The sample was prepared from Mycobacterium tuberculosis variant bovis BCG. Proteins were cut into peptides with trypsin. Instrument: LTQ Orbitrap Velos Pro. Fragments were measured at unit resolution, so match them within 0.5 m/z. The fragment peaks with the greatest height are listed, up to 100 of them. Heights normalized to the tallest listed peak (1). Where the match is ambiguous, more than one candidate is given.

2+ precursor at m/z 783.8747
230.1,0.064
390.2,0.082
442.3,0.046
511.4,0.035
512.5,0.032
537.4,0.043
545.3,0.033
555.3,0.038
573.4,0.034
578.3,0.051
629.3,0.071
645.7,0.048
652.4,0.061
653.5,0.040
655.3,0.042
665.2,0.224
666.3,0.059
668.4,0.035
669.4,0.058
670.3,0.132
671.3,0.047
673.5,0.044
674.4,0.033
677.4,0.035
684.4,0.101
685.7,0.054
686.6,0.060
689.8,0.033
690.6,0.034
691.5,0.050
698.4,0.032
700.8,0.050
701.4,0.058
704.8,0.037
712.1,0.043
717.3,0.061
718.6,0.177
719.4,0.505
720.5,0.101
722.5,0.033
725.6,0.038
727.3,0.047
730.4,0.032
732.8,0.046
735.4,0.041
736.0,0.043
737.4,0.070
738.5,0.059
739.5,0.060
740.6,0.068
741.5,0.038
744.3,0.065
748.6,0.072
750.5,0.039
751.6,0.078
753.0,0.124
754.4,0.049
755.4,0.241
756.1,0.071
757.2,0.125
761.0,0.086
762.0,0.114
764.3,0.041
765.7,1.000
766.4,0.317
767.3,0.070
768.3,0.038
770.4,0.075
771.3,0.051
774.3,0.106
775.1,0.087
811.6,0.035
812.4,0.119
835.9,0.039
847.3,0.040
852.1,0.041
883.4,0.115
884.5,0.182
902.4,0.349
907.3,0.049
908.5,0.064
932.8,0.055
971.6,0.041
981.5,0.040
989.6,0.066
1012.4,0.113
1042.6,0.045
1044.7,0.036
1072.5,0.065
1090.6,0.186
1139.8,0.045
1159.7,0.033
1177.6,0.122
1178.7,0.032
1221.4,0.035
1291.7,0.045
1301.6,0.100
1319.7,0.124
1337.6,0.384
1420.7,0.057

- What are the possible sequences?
  LGTGLIEAFSTSC(cam)PN, probability 0.99

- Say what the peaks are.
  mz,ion
230.1,y2+
390.2,y3+
442.3,b5+
537.4,b6-H2O+
555.3,b6+
578.3,y5+
665.2,y6+
684.4,b7+
737.4,b8-H2O+
755.4,b8+
812.4,y7+
883.4,y8+
884.5,b9-H2O+
902.4,b9+
989.6,b10+
1012.4,y9+
1072.5,b11-H2O+
1090.6,b11+
1159.7,b12-H2O+
1177.6,b12+
1178.7,b12+ 13C
1319.7,b13-H2O+
1337.6,b13+

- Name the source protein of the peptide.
  Ribonuclease E (rne, P71905), residues 737 to 751.